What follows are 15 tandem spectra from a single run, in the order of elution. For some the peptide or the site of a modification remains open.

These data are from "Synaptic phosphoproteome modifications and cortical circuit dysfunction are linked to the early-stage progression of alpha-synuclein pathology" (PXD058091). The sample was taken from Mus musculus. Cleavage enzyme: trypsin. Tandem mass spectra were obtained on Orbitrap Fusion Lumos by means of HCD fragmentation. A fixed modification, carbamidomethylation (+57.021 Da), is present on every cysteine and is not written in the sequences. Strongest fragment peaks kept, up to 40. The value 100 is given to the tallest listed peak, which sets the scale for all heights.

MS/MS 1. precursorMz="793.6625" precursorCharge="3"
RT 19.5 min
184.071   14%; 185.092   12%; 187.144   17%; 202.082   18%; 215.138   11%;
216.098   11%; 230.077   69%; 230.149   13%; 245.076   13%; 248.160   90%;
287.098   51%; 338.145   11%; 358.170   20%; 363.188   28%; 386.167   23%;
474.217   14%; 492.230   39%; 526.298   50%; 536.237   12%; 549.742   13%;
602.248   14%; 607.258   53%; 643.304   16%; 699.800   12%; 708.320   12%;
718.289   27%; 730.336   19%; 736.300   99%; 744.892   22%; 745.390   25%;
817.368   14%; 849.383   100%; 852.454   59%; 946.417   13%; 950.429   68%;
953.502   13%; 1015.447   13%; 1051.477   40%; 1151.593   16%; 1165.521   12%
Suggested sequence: NDGVKESSES[Phospho]TNTTIEDEDTK [fairly high, 85%]; else NDGVKESSEST[Phospho]NTTIEDEDTK [very low, 15%]
Molecular formula: C90H148N25O48P | Intensity explained: 75%
Peak assignments (first sequence):
mz,ion
248.16,y2
363.19,y3
492.23,y4
607.26,y5
736.30,y6
849.38,y7
950.43,y8
1051.48,y9
1165.52,y10
230.08,b2
287.10,b3
386.17,b4
643.30,b6
730.34,b7
817.37,b8
946.42,b9
230.15,y2-18
474.22,y4-18
718.29,y6-18
202.08,a2
358.17,a4
187.14,int. TI-28
215.14,int. TI
216.10,int. TN
245.08,int. ED

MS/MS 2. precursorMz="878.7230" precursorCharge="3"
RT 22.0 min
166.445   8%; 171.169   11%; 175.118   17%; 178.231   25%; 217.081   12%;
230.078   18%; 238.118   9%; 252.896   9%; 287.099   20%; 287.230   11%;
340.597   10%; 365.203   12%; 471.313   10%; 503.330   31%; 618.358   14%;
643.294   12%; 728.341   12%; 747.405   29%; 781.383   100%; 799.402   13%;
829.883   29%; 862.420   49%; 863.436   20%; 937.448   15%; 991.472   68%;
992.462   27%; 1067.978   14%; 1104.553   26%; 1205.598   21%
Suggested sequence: NDGVKESSES[Phospho]TNTTIEDEDTKVR [very low, 25%]; else NDGVKESS[Phospho]ESTNTTIEDEDTKVR [very low, 25%]; else NDGVKES[Phospho]SESTNTTIEDEDTKVR [very low, 25%]; else NDGVKESSEST[Phospho]NTTIEDEDTKVR [very low, 15%]
Peak assignments (first sequence):
mz,ion
175.12,y1
503.33,y4
618.36,y5
747.41,y6
862.42,y7
991.47,y8
1104.55,y9
1205.60,y10
230.08,b2
287.10,b3
643.29,b6
365.20,y6-18^2
217.08,int. ES

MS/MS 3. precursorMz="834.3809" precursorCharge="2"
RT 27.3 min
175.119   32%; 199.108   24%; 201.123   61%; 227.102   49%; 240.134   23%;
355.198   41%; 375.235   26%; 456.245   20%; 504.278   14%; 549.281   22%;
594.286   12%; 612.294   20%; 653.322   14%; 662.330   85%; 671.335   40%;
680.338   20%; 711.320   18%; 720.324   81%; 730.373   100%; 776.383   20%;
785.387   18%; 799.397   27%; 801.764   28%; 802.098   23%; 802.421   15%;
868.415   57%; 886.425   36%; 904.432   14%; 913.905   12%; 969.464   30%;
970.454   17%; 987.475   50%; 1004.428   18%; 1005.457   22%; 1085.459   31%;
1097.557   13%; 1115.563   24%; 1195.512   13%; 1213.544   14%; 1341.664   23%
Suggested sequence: DIPEKTSS[Phospho]PEESIR [fairly high, 95%]
Molecular formula: C66H111N18O30P | Intensity explained: 60%
Peak assignments:
mz,ion
175.12,y1
375.24,y3
504.28,y4
730.37,y6
1085.46,y9
1213.54,y10
720.32,y12^2
799.40,y7-98
886.43,y8-98
987.48,y9-98
1115.56,y10-98
1341.66,y12-98
671.34,y12-98^2
711.32,y12-18^2
201.12,a2
785.39,parent-98^2
199.11,int. PE-28
227.10,int. PE
355.20,int. PEK
456.25,int. PEKT

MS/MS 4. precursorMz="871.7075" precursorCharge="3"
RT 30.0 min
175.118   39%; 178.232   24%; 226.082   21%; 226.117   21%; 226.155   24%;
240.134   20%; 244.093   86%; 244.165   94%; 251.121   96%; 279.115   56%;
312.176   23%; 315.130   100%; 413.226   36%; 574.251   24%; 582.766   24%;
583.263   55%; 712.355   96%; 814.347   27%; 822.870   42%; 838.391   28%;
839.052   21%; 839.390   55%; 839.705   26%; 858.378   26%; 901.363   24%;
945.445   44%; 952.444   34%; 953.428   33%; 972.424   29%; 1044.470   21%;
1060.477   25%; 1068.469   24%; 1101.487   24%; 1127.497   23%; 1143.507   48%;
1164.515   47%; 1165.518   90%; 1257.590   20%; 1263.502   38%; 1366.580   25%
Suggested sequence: DQALKDDDAETGLT[Phospho]DGEEKEEPK [medium, 75%]; else DQALKDDDAET[Phospho]GLTDGEEKEEPK [very low, 15%]
Peak assignments (first sequence):
mz,ion
244.17,y2
945.45,y8
1060.48,y9
244.09,b2
315.13,b3
972.42,b9
226.16,y2-18
1143.51,y10-98
1044.47,y19-98^2
226.08,b2-18
839.05,parent-98^3
839.39,parent-98^3 13C

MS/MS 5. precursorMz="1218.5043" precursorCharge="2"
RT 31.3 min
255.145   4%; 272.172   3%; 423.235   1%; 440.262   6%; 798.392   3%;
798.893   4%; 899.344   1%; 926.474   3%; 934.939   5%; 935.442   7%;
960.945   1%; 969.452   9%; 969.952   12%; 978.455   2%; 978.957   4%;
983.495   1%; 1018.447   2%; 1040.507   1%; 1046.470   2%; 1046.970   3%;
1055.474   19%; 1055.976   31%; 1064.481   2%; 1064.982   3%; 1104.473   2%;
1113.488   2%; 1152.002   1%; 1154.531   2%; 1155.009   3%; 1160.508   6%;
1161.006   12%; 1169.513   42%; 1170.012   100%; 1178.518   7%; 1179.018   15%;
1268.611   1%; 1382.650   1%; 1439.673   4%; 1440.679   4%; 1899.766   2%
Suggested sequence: [Acetyl]-ADGDS[Phospho]GSERGGGGGGGGGPGGFQPAPR [fairly high, 85%]; else other [very low, 15%]
Molecular formula: C94H143N34O41P | Intensity explained: 80%
Peak assignments:
mz,ion
272.17,y2
440.26,y4
926.47,y9
983.50,y10
1040.51,y11
1268.61,y15
1382.65,y17
1439.67,y18
798.39,y19^2
934.94,y22^2
1018.45,y23^2
1104.47,y25^2
255.15,y2-17
423.24,y4-17
969.45,y23-98^2
1055.47,y25-98^2
899.34,b9-98
1169.51,parent-98^2
798.89,y19^2 13C
935.44,y22^2 13C
969.95,y23-98^2 13C
1055.98,y25-98^2 13C
1170.01,parent-98^2 13C
1440.68,y18 13C

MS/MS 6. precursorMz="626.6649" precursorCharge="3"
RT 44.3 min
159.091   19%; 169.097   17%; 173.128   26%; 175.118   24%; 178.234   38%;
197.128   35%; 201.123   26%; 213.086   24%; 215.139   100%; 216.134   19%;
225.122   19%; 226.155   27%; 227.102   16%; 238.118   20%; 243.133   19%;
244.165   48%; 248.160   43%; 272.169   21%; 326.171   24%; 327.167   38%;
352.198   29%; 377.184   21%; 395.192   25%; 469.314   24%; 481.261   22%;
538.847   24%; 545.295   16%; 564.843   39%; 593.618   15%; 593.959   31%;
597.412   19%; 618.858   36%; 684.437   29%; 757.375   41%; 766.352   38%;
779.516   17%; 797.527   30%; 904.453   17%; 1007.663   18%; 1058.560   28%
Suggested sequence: ELTSICS[Phospho]PIISKPKPK [high, 99%]
Molecular formula: C80H141N20O27PS | Intensity explained: 39%
Peak assignments:
mz,ion
244.17,y2
469.31,y4
597.41,y5
684.44,y6
797.53,y7
1007.66,y9
243.13,b2
226.16,y2-18
779.52,y7-18
538.85,y10-98^2
618.86,y11-98^2
225.12,b2-18
326.17,b3-18
215.14,a2

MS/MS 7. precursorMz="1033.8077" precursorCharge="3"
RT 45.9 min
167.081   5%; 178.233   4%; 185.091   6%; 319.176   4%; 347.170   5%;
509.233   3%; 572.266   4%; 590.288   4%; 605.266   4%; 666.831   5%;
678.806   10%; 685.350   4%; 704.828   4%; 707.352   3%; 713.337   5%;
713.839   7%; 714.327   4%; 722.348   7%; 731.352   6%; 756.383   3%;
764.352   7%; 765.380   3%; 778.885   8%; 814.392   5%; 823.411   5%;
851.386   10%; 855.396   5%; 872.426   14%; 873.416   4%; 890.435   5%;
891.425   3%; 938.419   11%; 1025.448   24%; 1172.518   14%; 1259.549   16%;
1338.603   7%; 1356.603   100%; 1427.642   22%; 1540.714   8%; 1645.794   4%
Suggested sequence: SS[Phospho]PKEELHPTASSQLAPSFSSSSSSSSGPR [very low, 30%]; else S[Phospho]SPKEELHPTASSQLAPSFSSSSSSSSGPR [very low, 30%]; else SSPKEELHPTAS[Phospho]SQLAPSFSSSSSSSSGPR [very low, 10%]; else SSPKEELHPTASS[Phospho]QLAPSFSSSSSSSSGPR [very low, 10%]; else other [very low, 20%]
Peak assignments (first sequence):
mz,ion
590.29,y6
764.35,y8
851.39,y9
938.42,y10
1025.45,y11
1172.52,y12
1259.55,y13
1356.60,y14
678.81,y14^2
1427.64,y15
714.33,y15^2
1540.71,y16
1338.60,y14-18
890.44,b8-98
731.35,b14-98^2
823.41,b16-98^2
167.08,int. PS-18
185.09,int. PS
509.23,int. EELH
572.27,int. PTASSQ

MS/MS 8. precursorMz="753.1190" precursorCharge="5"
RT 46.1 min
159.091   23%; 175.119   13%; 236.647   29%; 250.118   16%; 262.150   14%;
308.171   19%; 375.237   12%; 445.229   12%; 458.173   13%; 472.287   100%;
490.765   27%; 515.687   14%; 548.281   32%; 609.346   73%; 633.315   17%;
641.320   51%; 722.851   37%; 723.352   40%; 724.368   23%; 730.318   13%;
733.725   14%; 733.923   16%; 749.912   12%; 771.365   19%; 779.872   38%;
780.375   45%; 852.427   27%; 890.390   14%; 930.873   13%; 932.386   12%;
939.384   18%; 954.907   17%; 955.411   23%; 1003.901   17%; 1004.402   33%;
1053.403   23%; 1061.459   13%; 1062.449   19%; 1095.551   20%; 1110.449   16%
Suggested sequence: IGHHSTS[Phospho]DDSSAYRS[Phospho]VDEVNYWDKQDHPISR [very low, 15%]; else IGHHSTS[Phospho]DDS[Phospho]SAYRSVDEVNYWDKQDHPISR [very low, 10%]; else IGHHSTS[Phospho]DDSS[Phospho]AYRSVDEVNYWDKQDHPISR [very low, 10%]; else IGHHS[Phospho]TSDDSSAYRS[Phospho]VDEVNYWDKQDHPISR [very low, 10%]; else other [low, 55%]
Peak assignments (first sequence):
mz,ion
175.12,y1
262.15,y2
375.24,y3
472.29,y4
236.65,y4^2
609.35,y5
724.37,y6
852.43,y7
490.77,y8^2
1095.55,y9
548.28,y9^2
641.32,y10^2
722.85,y11^2
779.87,y12^2
308.17,b3
445.23,b4
633.32,b6
458.17,b8^2
515.69,b9^2
771.37,y12-17^2
932.39,b9-98
939.38,b17-98^2
1003.90,b18-98^2
1110.45,b20-98^2
159.09,immonium W
723.35,y11^2 13C
780.38,y12^2 13C
1004.40,b18-98^2 13C

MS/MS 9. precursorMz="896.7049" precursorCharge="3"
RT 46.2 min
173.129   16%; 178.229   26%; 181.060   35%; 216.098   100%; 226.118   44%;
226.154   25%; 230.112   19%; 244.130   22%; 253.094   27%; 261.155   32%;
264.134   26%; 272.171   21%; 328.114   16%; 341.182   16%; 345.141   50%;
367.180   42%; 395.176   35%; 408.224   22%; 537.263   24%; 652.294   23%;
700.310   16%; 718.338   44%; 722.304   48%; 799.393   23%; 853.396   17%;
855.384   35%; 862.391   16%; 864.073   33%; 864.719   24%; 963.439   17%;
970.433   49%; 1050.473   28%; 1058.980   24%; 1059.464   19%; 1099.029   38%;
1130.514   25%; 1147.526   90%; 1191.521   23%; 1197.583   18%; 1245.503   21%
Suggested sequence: SQEEPKDTFEHDPSES[Phospho]IDEFNK [medium, 75%]; else SQEEPKDTFEHDPS[Phospho]ESIDEFNK [very low, 20%]
Peak assignments (first sequence):
mz,ion
261.16,y2
408.22,y3
537.26,y4
652.29,y5
1245.50,y10
216.10,b2
345.14,b3
1191.52,b10
722.30,b12^2
244.13,y2-17
963.44,y8-98
1050.47,y9-98
1147.53,y10-98
700.31,y12-98^2
1058.98,y18-98^2
328.11,b3-17
226.15,int. PK
253.09,int. HD
341.18,int. PKD
718.34,int. PKDTFE

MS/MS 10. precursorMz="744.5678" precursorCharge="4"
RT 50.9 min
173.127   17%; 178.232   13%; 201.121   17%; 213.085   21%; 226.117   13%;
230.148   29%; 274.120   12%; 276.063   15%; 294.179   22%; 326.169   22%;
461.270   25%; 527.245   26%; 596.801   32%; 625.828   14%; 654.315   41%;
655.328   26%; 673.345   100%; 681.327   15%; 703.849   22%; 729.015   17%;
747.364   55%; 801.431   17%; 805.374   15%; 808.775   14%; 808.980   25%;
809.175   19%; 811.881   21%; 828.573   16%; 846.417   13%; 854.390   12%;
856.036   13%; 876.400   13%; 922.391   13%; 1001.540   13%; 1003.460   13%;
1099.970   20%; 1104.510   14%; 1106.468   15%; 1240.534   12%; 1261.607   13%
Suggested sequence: ICDYKS[Phospho]FDDEESVDGNRPSSAASAFK [low, 45%]; else ICDY[Phospho]KSFDDEESVDGNRPSSAASAFK [low, 40%]
Peak assignments (first sequence):
mz,ion
294.18,y2
596.80,y12^2
654.32,y13^2
703.85,y14^2
747.36,y15^2
811.88,y16^2
876.40,y17^2
274.12,b2

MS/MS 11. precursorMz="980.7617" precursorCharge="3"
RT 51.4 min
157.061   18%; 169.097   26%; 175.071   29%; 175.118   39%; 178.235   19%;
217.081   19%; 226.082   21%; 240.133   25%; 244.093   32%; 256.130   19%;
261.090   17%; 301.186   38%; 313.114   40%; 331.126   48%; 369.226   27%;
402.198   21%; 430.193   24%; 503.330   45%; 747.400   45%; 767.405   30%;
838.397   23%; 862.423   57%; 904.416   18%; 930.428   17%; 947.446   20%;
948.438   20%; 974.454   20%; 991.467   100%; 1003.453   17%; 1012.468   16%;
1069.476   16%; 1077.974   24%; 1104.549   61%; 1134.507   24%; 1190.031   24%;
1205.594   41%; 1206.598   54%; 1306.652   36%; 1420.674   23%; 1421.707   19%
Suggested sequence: SSSSVQLMESS[Phospho]ESTNTTIEDEDTKVR [very low, 30%]; else SSSSVQLMES[Phospho]SESTNTTIEDEDTKVR [very low, 30%]; else SSSSVQLMESSES[Phospho]TNTTIEDEDTKVR [very low, 20%]; else other [very low, 20%]
Peak assignments (first sequence):
mz,ion
175.12,y1
503.33,y4
747.40,y6
862.42,y7
991.47,y8
1104.55,y9
1205.59,y10
1306.65,y11
1420.67,y12
175.07,b2
947.45,y17-98^2
157.06,b2-18
244.09,b3-18
331.13,b4-18
430.19,b5-18
217.08,int. ES
261.09,int. ME
402.20,int. SSVQ
1206.60,y10 13C

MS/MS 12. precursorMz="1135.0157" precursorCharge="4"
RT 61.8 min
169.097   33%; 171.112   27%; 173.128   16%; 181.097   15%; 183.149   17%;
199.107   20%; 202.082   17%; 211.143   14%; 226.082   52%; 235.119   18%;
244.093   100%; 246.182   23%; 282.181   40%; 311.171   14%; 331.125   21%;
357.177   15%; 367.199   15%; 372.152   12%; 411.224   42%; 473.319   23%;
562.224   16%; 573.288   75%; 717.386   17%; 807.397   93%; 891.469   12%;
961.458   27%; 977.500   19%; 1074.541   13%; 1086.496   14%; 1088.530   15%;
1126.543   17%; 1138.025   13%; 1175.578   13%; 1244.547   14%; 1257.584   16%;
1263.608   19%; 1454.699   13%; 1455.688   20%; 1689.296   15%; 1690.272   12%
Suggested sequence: no reliable match

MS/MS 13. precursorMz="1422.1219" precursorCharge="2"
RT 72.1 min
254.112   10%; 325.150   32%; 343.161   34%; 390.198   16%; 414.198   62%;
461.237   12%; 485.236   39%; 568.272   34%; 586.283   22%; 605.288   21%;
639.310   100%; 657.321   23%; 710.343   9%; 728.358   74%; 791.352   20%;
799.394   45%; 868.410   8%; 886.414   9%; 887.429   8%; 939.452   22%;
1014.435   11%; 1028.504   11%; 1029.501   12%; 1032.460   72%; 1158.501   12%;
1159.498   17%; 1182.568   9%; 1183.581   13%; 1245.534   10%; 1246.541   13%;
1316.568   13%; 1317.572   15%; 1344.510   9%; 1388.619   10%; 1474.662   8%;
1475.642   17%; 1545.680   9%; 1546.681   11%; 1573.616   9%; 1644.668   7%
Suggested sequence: [Acetyl]-AASAAATAAASAATAASAASGS[Phospho]PGSGEGSAGGEK [fairly high, 95%]
Molecular formula: C109H180N35O52P | Intensity explained: 90%
Peak assignments:
mz,ion
390.20,y4
461.24,y5
605.29,y7
791.35,y9
1032.46,y12
343.16,b4
414.20,b5
485.24,b6
586.28,b7
657.32,b8
728.36,b9
799.39,b10
1028.50,b13
1158.50,y14-98
1245.53,y15-98
1316.57,y16-98
1545.68,y19-98
254.11,b3-18
325.15,b4-18
568.27,b7-18
639.31,b8-18
710.34,b9-18
868.41,b11-18
939.45,b12-18
1182.57,b15-18
1029.50,b13 13C
1159.50,y14-98 13C
1183.58,b15-18 13C
1246.54,y15-98 13C
1317.57,y16-98 13C
1546.68,y19-98 13C

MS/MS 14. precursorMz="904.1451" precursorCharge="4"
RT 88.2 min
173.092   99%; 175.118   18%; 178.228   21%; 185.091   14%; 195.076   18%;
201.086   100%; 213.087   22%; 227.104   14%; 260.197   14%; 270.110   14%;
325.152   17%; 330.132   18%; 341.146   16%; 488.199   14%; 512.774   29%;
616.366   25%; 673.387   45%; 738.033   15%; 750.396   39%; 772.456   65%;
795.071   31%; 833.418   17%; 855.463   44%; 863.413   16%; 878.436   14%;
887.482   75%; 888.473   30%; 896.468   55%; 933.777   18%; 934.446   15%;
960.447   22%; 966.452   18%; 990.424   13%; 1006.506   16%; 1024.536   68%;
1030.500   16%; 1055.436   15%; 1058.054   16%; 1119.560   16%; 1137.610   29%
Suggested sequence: AEETGMSS[Phospho]EDDGLPRS[Phospho]PPEMSLLHDVGPGTTIK [very low, 35%]; else AEETGMS[Phospho]SEDDGLPRS[Phospho]PPEMSLLHDVGPGTTIK [very low, 30%]; else AEETGMS[Phospho]S[Phospho]EDDGLPRSPPEMSLLHDVGPGTTIK [very low, 5%]; else AEETGMSSEDDGLPRS[Phospho]PPEMS[Phospho]LLHDVGPGTTIK [very low, 5%]; else other [very low, 25%]
Peak assignments (first sequence):
mz,ion
260.20,y2
616.37,y6
673.39,y7
772.46,y8
887.48,y9
1024.54,y10
512.77,y10^2
896.47,y17^2
738.03,y20^3
201.09,b2
330.13,b3
488.20,b5
173.09,a2
227.10,int. PE

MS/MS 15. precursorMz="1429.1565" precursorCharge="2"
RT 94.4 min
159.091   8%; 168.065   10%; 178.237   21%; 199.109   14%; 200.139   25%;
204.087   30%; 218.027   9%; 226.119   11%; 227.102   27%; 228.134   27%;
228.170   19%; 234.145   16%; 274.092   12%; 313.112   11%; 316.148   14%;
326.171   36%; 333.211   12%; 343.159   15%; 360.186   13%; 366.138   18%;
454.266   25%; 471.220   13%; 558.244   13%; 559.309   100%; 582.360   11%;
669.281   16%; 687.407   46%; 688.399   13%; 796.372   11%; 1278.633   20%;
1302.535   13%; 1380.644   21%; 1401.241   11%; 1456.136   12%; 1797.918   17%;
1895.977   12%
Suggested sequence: NIDQSEFEGFSFVNS[Phospho]EFLKPEVKS [low, 50%]; else NIDQSEFEGFS[Phospho]FVNSEFLKPEVKS [very low, 25%]; else NIDQS[Phospho]EFEGFSFVNSEFLKPEVKS [very low, 15%]
Peak assignments (first sequence):
mz,ion
234.15,y2
333.21,y3
559.31,y5
687.41,y6
228.13,b2
343.16,b3
471.22,b4
558.24,b5
669.28,b6-18
200.14,a2
199.11,int. PE-28
227.10,int. PE
228.17,int. VK
326.17,int. PEV
454.27,int. KPEV